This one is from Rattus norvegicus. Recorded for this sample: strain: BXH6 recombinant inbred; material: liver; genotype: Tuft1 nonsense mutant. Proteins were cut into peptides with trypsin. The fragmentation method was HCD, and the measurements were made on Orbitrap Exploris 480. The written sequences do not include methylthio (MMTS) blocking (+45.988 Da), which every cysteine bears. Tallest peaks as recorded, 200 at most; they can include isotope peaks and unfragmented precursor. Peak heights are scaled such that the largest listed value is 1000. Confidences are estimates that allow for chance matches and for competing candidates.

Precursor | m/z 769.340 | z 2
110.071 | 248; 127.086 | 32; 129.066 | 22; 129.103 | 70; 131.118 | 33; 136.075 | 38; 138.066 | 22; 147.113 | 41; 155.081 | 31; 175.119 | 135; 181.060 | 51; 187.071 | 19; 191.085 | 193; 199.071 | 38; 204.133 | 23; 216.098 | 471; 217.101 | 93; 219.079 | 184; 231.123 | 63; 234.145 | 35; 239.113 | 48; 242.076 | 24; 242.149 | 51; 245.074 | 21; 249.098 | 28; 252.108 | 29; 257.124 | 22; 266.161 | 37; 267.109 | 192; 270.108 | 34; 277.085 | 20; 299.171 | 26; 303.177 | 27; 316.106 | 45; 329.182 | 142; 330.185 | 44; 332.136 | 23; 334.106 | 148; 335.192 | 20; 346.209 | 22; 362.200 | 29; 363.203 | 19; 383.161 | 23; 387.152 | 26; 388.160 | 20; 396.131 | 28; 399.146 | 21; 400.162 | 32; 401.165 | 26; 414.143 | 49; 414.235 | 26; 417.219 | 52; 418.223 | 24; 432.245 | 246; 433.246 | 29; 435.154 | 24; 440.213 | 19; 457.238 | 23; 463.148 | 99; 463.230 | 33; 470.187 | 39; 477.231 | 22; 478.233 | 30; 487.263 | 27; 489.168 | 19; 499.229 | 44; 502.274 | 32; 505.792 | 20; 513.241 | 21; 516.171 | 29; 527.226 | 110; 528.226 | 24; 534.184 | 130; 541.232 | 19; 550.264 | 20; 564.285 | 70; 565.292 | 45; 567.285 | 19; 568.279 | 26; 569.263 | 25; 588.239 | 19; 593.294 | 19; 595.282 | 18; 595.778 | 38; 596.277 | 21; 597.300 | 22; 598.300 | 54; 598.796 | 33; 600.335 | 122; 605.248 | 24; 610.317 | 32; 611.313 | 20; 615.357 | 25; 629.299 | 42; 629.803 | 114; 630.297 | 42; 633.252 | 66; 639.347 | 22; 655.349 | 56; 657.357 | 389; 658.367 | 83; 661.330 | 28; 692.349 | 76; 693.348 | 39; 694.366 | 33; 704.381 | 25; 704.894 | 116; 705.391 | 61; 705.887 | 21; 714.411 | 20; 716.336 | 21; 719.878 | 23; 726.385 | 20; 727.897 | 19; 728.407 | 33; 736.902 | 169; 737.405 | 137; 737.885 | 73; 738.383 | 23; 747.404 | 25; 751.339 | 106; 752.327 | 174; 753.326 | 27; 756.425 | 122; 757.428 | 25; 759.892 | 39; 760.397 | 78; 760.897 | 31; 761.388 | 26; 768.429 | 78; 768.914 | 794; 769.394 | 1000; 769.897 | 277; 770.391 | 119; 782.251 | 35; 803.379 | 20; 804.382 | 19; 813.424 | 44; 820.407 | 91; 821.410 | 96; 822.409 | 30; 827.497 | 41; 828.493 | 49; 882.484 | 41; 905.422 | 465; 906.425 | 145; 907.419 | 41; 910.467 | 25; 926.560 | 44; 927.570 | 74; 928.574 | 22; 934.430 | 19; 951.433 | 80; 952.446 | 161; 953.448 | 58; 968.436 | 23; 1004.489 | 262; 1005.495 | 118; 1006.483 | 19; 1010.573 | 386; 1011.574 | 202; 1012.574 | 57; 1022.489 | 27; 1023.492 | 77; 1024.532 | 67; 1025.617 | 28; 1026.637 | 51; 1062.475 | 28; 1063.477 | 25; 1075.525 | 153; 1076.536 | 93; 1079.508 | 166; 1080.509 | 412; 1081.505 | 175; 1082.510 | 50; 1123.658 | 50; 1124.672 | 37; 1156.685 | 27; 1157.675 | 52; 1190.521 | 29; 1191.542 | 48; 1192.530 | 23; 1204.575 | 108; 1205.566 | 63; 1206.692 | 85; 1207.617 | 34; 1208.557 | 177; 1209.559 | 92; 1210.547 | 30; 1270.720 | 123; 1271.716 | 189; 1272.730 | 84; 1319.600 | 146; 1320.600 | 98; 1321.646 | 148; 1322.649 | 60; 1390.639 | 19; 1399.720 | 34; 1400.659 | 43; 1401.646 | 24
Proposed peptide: M(ox)ADEAVCVGPAPTSK
How sure: high
Modified residues: oxidation on M1
Share of listed intensity explained: 25%
Backbone bonds with an ion: 13 of 14
Assignments:
| m/z | ion |
|---|---|
| 147.113 | y1 |
| 234.145 | y2 |
| 335.192 | y3 |
| 432.245 | y4 |
| 600.335 | y6 |
| 657.357 | y7 |
| 329.182 | y7++ |
| 756.425 | y8 |
| 905.422 | y9 |
| 1004.489 | y10 |
| 1075.525 | y11 |
| 1204.575 | y12 |
| 1319.600 | y13 |
| 1390.639 | y14 |
| 219.079 | b2 |
| 334.106 | b3 |
| 463.148 | b4 |
| 534.184 | b5 |
| 633.252 | b6 |
| 782.251 | b7 |
| 129.103 | y1-H2O |
| 414.235 | y4-H2O |
| 639.347 | y7-H2O |
| 155.081 | b2-CH4SO |
| 270.108 | b3-CH4SO |
| 470.187 | b5-CH4SO |
| 516.171 | b5-H2O |
| 191.085 | a2 |
| 435.154 | a4 |
| 387.152 | int. ADEA |
| 433.246 | y4 isotope |
| 757.428 | y8 isotope |
| 906.425 | y9 isotope |
| 1005.495 | y10 isotope |
| 1076.536 | y11 isotope |
| 1320.600 | y13 isotope |
Probable second peptide in the scan: SQLQGAMQQFNQR (2+), giving y1 175.119, b2 216.098, y2 303.177, y3 417.219, b4 457.238, y4 564.285, y5 692.349, b7 716.336, y6 820.407, y8 1022.489, y9 1079.508